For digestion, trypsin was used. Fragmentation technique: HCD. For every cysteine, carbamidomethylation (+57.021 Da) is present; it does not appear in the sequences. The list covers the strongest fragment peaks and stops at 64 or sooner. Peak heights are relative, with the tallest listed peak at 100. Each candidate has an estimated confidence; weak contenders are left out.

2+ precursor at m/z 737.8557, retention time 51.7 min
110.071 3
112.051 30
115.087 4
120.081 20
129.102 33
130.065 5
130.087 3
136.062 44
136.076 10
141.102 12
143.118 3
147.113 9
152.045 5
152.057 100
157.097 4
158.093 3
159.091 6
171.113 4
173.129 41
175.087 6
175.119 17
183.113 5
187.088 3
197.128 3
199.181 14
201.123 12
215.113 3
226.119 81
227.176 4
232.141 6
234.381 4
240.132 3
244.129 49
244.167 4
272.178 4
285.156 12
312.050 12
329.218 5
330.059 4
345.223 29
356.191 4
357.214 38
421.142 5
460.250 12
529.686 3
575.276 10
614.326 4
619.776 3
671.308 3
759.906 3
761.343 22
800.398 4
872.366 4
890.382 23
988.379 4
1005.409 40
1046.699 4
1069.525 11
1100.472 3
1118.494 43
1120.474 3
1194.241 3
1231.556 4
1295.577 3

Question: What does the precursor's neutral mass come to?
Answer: Evaluating 2 × (m/z − 1.00728) gives 1473.697 Da.

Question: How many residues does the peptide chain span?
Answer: A total of 13 residues.

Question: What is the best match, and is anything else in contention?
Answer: (+43.01)-SLIIDEGEDDLGR
Confidence: secure
Alternatives: none in contention

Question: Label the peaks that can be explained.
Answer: [(226.119, "b2-H2O"), (244.129, "b2"), (1118.494, "y10"), (1005.409, "y9"), (357.214, "b3"), (345.223, "y3"), (890.382, "y8"), (761.343, "y7"), (175.119, "y1"), (199.181, "internal LI-CO"), (460.250, "y4"), (575.276, "y5"), (232.141, "y2"), (329.218, "a3"), (227.176, "internal LI"), (988.379, "y9-NH3"), (872.366, "y8-H2O"), (171.113, "internal LG"), (143.118, "internal LG-CO"), (215.113, "y2-NH3"), (158.093, "y1-NH3"), (1100.472, "y10-H2O")]